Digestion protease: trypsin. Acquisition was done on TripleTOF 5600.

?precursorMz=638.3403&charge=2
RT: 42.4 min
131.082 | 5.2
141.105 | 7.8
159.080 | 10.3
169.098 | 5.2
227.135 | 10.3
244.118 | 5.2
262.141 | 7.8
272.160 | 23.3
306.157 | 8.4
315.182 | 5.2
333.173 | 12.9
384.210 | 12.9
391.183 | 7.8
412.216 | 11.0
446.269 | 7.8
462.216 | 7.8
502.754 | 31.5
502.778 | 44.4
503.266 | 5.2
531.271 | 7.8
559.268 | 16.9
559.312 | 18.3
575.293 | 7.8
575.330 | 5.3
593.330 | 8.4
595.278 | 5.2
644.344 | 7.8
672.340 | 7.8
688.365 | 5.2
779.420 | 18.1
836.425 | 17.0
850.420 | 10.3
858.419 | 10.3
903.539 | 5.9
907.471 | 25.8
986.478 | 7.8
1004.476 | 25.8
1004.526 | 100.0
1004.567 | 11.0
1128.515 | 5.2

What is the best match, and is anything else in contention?
SALPAGWFIADK
Confidence: 99%
Other candidates: none close

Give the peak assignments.
mz,ion
1004.526,y9
502.754,y9++
907.471,y8
272.160,b3
559.312,y10++
779.420,y6
836.425,y7
559.268,internal-PAGWF
333.173,y3
593.330,y5
262.141,y2
446.269,y4
462.216,internal-AGWF
575.330,y5-H2O
131.082,a2
169.098,internal-PA